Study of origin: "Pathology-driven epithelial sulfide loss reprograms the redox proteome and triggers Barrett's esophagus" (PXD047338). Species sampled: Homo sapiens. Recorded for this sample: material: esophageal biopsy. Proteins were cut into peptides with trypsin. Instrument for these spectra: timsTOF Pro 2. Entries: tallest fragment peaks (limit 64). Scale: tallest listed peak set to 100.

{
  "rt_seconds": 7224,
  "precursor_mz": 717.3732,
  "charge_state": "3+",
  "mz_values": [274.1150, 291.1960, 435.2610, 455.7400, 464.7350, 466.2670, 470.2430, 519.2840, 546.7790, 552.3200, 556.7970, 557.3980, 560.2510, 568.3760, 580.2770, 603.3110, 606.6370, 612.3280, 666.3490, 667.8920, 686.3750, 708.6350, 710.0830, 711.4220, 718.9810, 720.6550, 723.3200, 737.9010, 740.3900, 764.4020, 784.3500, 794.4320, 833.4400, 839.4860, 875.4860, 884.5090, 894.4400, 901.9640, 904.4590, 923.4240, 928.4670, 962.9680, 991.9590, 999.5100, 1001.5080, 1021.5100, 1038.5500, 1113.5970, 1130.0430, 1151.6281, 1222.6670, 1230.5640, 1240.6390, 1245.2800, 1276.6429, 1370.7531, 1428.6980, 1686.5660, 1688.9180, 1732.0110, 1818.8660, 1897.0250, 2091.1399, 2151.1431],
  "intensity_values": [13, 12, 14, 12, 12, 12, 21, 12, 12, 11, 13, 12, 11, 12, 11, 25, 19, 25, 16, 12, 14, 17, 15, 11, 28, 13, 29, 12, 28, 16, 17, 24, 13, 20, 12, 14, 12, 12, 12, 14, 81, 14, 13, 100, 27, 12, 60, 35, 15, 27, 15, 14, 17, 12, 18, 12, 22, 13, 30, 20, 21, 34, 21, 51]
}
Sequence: QKLSPDAVAQLAFQM[Oxidation]AFLR
Reliability: strong, 90%
Alternative assignments: none found
PTMs: oxidation on M15; Precursor mass error: -17.5 ppm; Backbone bonds with an ion: 6 of 18; Protein's organism: Homo sapiens; Precursor neutral mass: 2149.098 Da
Ion assignments: y3 at 435.2610, y7++ at 464.7350, y9++ at 556.7970, b7 at 740.3900, y7 at 928.4670, y8 at 999.5100, b10-NH3 at 1021.5100, b10 at 1038.5500, b11 at 1151.6281, b12 at 1222.6670, y10 at 1240.6390